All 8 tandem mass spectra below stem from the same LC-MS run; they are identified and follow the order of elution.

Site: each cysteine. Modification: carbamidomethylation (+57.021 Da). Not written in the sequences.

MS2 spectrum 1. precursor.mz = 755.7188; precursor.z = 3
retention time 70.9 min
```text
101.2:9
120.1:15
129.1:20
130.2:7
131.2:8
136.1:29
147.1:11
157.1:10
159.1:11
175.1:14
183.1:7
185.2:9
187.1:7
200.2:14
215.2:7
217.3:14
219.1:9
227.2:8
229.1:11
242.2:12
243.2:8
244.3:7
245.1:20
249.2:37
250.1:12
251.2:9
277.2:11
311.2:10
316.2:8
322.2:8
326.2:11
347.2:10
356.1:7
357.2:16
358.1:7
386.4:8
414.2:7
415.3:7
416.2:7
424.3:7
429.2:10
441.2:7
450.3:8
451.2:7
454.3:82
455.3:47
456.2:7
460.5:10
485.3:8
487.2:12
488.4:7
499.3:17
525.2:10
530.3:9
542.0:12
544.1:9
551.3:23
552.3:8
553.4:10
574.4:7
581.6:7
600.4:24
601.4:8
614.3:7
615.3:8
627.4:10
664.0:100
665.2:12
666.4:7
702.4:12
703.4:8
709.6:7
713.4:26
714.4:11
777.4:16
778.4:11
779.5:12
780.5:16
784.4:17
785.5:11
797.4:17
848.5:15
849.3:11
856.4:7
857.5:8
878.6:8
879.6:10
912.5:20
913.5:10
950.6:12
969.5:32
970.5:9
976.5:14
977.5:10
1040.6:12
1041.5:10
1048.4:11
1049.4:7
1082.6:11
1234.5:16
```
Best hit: AM(ox)KPEEFAQIQQAIITQM(ox)R
How sure: 99%
Competing matches: none
Peak annotations: 551.3 y4 | 777.4 y6 | 848.5 y7 | 120.1 imm(F) | 175.1 y1 | 976.5 y8 | 702.4 b6 | 1048.4 b9 | 525.2 b9^2 | 977.5 y8 iso1 | 347.2 b3 | 157.1 y1-18 | 219.1 b2 | 450.3 y3 | 322.2 y2 | 552.3 y4 iso1 | 1049.4 b9 iso1

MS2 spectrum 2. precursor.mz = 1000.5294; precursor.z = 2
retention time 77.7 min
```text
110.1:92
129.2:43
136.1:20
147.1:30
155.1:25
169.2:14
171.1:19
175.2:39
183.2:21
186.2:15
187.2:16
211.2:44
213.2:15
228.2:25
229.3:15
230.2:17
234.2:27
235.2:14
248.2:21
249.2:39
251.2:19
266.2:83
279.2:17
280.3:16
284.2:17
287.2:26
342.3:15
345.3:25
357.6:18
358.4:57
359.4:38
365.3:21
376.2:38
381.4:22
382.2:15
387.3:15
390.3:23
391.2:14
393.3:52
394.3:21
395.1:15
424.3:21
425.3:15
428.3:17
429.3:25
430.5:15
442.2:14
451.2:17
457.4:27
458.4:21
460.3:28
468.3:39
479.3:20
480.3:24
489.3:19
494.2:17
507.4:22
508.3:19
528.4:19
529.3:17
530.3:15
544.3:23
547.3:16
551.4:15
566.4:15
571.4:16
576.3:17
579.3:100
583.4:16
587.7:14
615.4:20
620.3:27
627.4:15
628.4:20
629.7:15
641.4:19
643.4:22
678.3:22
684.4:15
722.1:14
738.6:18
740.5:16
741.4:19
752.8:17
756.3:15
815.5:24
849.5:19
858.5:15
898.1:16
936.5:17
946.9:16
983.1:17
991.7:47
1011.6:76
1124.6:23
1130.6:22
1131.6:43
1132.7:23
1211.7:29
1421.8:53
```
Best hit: HQQGQPLSLPVHVADAFR
How sure: 99%
Competing matches: none
Peak annotations: 579.3 y5 or b5 | 266.2 b2 | 1011.6 y9 | 1421.8 y13 | 393.3 y3 | 991.7 p-18^2 | 175.2 y1 | 249.2 b2-17 | 376.2 b3-18 | 1211.7 y11 | 815.5 y7 | 1124.6 y10 | 678.3 y6 | 394.3 b3 | 248.2 b2-18 | 508.3 y4 | 451.2 b4 | 858.5 b8-18 | 551.4 a5

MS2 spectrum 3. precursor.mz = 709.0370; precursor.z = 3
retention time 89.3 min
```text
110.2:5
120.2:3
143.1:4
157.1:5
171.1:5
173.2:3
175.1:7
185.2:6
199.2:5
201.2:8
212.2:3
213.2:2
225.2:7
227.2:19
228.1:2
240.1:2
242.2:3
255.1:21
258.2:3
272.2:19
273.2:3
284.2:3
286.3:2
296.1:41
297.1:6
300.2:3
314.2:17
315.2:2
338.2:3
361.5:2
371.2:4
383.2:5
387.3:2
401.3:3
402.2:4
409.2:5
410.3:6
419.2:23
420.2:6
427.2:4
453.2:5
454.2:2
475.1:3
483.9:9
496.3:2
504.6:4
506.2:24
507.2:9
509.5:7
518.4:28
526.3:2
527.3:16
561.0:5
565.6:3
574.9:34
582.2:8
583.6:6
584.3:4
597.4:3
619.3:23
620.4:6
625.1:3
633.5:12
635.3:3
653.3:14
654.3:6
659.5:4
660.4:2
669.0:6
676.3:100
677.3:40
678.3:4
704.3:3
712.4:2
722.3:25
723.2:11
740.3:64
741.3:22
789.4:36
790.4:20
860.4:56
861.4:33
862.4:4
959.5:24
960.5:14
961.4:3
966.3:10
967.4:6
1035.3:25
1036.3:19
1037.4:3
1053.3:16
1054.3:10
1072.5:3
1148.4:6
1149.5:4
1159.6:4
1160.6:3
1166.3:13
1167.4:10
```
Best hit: HSIDEASPESLVALGLSFPR
How sure: 99%
Competing matches: none
Peak annotations: 676.3 y6 | 740.3 b7 | 860.4 y8 | 677.3 y6 iso1 | 789.4 y7 | 574.9 b11-18^2 | 861.4 y8 iso1 | 518.4 b10-18^2 | 1035.3 b10-18 | 722.3 b7-18 | 959.5 y9 | 506.2 y4 | 619.3 y5 | 419.2 y3 | 741.3 b7 iso1 | 255.1 y2-17 | 790.4 y7 iso1 | 272.2 y2 | 1036.3 b10-18 iso1 | 227.2 b4^2 | 1053.3 b10 | 527.3 b10^2 | 653.3 b6 | 960.5 y9 iso1 | 1166.3 b11 | 633.5 b12^2 | 723.2 b7-18 iso1 | 1054.3 b10 iso1 | 1167.4 b11 iso1 | 966.3 b9 | 507.2 y4 iso1 | 483.9 b9^2 | 582.2 b5 | 225.2 b2 | 175.1 y1 | 420.2 y3 iso1 | 620.4 y5 iso1 | 654.3 b6 iso1 | 967.4 b9 iso1 | 453.2 b4 | 157.1 y1-18 | 402.2 y3-17 | 1159.6 y11 | 635.3 b6-18 | 338.2 b3 | 1160.6 y11 iso1

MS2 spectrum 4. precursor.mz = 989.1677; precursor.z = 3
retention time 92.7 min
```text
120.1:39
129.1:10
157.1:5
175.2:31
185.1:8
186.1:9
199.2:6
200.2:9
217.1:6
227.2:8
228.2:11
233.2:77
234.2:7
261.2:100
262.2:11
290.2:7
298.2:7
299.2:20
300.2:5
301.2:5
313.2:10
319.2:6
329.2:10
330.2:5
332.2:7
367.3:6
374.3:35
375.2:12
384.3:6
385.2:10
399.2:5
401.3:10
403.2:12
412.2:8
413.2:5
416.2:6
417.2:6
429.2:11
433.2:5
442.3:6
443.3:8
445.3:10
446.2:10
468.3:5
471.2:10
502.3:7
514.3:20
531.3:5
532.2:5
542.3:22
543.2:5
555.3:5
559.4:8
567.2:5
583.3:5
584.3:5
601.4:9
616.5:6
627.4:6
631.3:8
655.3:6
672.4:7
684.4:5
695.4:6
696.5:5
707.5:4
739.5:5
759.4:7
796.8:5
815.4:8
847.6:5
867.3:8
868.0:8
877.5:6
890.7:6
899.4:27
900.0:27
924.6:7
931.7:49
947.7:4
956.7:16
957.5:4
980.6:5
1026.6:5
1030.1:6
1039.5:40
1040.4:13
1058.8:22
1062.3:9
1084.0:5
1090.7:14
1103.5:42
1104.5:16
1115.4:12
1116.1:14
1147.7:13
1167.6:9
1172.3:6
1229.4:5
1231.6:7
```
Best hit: FLLANLNGFNPATDM(ox)VKPEEM(ox)VVLDR
How sure: 99%
Competing matches: none
Peak annotations: 261.2 b2 | 233.2 a2 | 931.7 y16^2 | 1103.5 y9 | 120.1 imm(F) | 374.3 b3 | 175.2 y1 | 542.3 b5-17 | 1090.7 y19^2 | 1147.7 y20^2 | 403.2 y3 | 375.2 b3 iso1 | 445.3 b4 | 385.2 y3-18 | 1062.3 y18^2 | 601.4 y5 | 868.0 b16^2 | 559.4 b5 | 672.4 b6 | 502.3 y4 | 290.2 y2 | 1231.6 y10 | 877.5 y7 | 655.3 b6-17 | 543.2 b5-17 iso1 | 584.3 y5-17 | 157.1 y1-18 | 847.6 y14^2

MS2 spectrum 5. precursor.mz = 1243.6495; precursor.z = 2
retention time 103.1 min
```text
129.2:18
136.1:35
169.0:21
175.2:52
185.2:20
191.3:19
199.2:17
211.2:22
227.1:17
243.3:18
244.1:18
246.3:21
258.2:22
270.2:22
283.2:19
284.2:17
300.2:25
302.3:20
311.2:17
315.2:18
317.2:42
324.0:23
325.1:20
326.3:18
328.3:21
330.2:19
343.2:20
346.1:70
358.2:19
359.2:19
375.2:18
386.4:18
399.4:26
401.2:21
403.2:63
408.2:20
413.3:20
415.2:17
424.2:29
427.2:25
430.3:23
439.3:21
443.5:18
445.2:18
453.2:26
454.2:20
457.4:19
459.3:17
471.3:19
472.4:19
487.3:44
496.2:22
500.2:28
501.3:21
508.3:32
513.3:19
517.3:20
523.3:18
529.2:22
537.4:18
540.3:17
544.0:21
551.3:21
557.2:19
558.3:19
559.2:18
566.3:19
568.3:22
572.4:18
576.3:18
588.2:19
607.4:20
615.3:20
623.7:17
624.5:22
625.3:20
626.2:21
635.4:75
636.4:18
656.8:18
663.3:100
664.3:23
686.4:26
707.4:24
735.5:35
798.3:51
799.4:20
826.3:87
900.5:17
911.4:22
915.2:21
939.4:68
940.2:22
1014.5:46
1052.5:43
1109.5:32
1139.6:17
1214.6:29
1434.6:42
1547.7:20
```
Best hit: (pyro)-QPHGPYYLLGYSLGGTLAQGIAAR
How sure: 99%
Competing matches: none
Peak annotations: 663.3 b6 | 826.3 b7 | 346.1 b3 | 939.4 b8 | 403.2 b4 | 175.2 y1 | 798.3 a7 | 1014.5 y11 | 487.3 y5 | 1052.5 b9 | 317.2 y3 | 1434.6 y15 | 136.1 imm(Y) | 1109.5 b10 | 1214.6 y13 | 500.2 b5 | 686.4 y7 | 300.2 y3-17 | 430.3 y4 | 664.3 b6 iso1 | 911.4 a8 | 940.2 b8 iso1 | 246.3 y2 | 615.3 y6 | 375.2 a4 | 900.5 y9 | 1139.6 y22^2

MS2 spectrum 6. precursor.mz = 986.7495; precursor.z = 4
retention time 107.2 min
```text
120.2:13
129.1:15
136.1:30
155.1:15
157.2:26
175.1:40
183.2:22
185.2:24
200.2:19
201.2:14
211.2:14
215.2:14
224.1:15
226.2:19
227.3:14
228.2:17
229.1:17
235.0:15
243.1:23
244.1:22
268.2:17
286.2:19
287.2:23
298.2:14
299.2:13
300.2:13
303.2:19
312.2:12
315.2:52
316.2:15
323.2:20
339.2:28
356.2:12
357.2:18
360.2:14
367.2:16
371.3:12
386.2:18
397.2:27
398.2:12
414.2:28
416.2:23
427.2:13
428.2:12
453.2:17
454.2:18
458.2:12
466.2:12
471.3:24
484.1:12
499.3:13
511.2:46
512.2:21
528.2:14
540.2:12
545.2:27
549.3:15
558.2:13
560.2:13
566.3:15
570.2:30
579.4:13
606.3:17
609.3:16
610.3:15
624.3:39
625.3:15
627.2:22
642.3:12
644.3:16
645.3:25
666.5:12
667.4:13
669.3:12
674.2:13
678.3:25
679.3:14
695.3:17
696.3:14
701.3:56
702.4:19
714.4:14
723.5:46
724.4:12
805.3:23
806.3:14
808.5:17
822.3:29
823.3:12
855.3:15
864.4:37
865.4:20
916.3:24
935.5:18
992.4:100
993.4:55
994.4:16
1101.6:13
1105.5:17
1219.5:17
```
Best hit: YALDNNMPGLENLALIPGCVGSSPIQNIGAYGVELQR
How sure: 90%
Competing matches: none
Peak annotations: 992.4 y9 | 701.3 y6 | 993.4 y9 iso1 | 723.5 b13^2 | 175.1 y1 | 864.4 y7 | 822.3 b7 | 545.2 y4 | 416.2 y3 | 805.3 b7-17 | 627.2 y5-17 | 865.4 y7 iso1 | 702.4 y6 iso1 | 303.2 y2 | 935.5 y8 | 1105.5 y10 | 644.3 y5 | 235.0 b2 | 528.2 y4-17 | 806.3 b7-17 iso1 | 1101.6 y21^2 | 560.2 b5-17 | 823.3 b7 iso1

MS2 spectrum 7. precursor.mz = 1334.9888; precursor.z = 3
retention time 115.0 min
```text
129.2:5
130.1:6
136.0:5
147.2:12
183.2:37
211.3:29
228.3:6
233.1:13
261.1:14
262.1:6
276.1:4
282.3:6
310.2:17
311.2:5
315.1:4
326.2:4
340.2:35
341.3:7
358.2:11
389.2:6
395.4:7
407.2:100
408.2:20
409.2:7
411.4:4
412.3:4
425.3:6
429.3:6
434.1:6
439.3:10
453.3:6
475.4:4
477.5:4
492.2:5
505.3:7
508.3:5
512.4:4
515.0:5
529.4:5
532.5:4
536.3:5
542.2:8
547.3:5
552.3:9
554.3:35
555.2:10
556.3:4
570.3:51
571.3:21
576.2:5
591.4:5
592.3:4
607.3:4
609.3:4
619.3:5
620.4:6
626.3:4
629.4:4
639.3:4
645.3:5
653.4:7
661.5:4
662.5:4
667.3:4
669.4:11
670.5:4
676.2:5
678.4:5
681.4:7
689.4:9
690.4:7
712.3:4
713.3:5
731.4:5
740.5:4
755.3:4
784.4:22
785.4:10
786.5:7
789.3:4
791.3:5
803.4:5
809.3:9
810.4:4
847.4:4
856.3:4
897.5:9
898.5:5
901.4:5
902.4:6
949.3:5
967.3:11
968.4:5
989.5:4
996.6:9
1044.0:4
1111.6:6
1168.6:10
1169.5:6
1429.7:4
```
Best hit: IAPIFFNTM(ox)EDAGALPIEVDVSNLNM(ox)GDVIDVYPYK
How sure: 90%
Competing matches: none
Peak annotations: 407.2 y3 | 570.3 y4 | 784.4 y6 | 571.3 y4 iso1 | 408.2 y3 iso1 | 310.2 y2 | 147.2 y1 | 669.4 y5 | 1168.6 y10 | 897.5 y7 | 552.3 y4-18 | 996.6 y8 | 689.4 b6 | 395.4 b4 | 1111.6 y9 | 130.1 y1-17 | 282.3 b3 | 1169.5 y10 iso1 | 136.0 imm(Y) | 898.5 y7 iso1 | 803.4 b7 | 670.5 y5 iso1 | 1429.7 y12

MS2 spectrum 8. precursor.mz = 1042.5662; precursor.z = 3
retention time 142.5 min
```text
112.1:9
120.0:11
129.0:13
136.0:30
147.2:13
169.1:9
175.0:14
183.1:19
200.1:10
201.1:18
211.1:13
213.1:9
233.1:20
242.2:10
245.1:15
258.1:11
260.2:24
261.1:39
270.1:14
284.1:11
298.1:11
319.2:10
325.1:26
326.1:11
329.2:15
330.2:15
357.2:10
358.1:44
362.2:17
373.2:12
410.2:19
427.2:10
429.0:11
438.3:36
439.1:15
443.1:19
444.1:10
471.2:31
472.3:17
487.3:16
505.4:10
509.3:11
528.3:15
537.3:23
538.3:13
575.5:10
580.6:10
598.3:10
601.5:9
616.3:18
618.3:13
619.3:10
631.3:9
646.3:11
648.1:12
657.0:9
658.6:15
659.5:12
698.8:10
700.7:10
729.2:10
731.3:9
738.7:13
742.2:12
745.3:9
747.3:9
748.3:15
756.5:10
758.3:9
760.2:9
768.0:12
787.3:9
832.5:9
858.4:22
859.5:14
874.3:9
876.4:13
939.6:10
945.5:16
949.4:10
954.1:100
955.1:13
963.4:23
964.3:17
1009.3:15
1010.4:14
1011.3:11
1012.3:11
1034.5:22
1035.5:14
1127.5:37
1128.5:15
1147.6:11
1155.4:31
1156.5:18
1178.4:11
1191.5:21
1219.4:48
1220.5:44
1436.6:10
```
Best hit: M(ox)LTPPRPAEPLPPYIGMTLASFLENILK
How sure: 99%
Competing matches: none
Peak annotations: 954.1 y17^2 | 1219.4 b11 | 1220.5 b11 iso1 | 261.1 b2 | 136.0 imm(Y) | 260.2 y2 | 963.4 y8 | 858.4 y7-18 | 1034.5 y9 | 233.1 a2 | 616.3 y5 | 964.3 y8 iso1 | 487.3 y4 | 528.3 a5 | 859.5 y7-18 iso1 | 1035.5 y9 iso1 | 129.0 y1-18 | 876.4 y7 | 373.2 y3 | 120.0 imm(F) | 1147.6 y10 | 1436.6 y13 | 598.3 y5-18 | 939.6 b17^2 | 505.4 b9^2

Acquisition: The sample derives from Salmonella phage SPN3US. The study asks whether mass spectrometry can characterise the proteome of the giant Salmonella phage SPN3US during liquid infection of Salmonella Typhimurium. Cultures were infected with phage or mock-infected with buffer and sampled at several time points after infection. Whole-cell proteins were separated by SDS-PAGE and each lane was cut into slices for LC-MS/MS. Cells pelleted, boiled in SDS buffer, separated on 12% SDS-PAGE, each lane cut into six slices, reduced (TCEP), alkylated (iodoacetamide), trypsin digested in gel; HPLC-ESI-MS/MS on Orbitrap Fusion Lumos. Experimental condition: material: cells; medium: M9CA medium with glucose. Proteins were subjected to digestion with trypsin. Spectrometer: Orbitrap Fusion Lumos. The fragment scans are low resolution (about ±0.5 m/z).